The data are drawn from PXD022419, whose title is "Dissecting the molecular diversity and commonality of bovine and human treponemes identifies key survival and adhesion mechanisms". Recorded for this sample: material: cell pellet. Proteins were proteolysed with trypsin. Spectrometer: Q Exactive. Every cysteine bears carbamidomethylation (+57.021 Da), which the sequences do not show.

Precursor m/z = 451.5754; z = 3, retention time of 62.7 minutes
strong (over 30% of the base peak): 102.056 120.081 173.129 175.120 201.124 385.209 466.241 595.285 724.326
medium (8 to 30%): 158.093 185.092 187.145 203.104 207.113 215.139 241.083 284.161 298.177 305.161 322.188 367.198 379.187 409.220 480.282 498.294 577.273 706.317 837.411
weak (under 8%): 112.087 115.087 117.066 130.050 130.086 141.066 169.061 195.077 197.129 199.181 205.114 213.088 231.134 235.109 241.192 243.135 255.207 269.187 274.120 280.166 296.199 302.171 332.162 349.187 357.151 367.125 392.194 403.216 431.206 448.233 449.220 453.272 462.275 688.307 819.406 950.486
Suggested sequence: SLTTLLEEGSFR
Chance of being right: 0.99
Modified residues: none
Calculated mass: 1351.6983 Da
Matched intensity: 81%
Cleavages seen: 10 of 11
Precursor neutral mass: 1351.704 Da
Order not fixed by the main ion series: S1-L2
Peak labels:
175.120: y1
322.188: y2
409.220: y3
205.114: y3^2+
466.241: y4
595.285: y5
724.326: y6
837.411: y7
201.124: b2
302.171: b3
403.216: b4
158.093: y1-NH3
305.161: y2-NH3
392.194: y3-NH3
448.233: y4-H2O
449.220: y4-NH3
577.273: y5-H2O
706.317: y6-H2O
819.406: y7-H2O
284.161: b3-H2O
385.209: b4-H2O
498.294: b5-H2O
173.129: a2
185.092: internal TT-H2O
187.145: internal LT-CO
197.129: internal LT-H2O
203.104: internal TT
207.113: internal SF-CO
215.139: internal LT
235.109: internal SF
243.135: internal LE
102.056: Imm-E
112.087: Imm-R-NH3
120.081: Imm-F